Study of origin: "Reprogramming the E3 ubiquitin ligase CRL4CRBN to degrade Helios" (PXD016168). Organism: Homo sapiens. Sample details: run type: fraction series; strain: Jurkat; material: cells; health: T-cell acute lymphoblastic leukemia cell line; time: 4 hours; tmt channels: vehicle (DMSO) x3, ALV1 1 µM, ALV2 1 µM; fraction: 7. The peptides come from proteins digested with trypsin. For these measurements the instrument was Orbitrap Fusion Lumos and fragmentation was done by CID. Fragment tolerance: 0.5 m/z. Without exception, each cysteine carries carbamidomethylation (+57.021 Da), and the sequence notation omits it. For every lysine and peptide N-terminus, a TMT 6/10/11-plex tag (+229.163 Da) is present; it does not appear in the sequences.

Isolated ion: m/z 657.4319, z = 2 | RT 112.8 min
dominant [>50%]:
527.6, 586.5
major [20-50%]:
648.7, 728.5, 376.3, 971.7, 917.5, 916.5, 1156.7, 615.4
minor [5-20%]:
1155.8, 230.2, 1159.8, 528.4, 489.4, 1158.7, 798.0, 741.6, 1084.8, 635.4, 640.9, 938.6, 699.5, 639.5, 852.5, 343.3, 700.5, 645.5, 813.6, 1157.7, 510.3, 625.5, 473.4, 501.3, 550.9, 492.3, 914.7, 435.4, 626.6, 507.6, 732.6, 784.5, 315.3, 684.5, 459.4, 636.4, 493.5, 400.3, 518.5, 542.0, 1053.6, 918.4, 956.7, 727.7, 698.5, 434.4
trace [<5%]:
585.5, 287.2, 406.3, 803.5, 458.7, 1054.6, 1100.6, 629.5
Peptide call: IGTNLPLK
Estimated confidence: 99%
Also possible: none close
Elemental formula: C55[13C]8H110N12[15N]2O15
Theoretical neutral mass: 1312.8484 Da
Mass error: +0.6 ppm
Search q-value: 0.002
Source protein: Mitochondrial fission regulator 1-like (MTFR1L, Q9H019)
Protein's organism: Homo sapiens
Precursor neutral mass: 1312.849 Da
Residues whose order the peaks leave open: none
Fragment annotation:
- y3+, 586.5
- p-H2O++, 648.7
- b5+, 728.5
- y1+, 376.3
- y7+, 971.7
- b4+, 615.4
- y2+, 489.4
- b7+, 938.6
- y4+, 699.5
- b1+, 343.3
- y5+, 813.6
- a3+, 473.4
- b3+, 501.3
- y6+, 914.7
- a1+, 315.3
- b2+, 400.3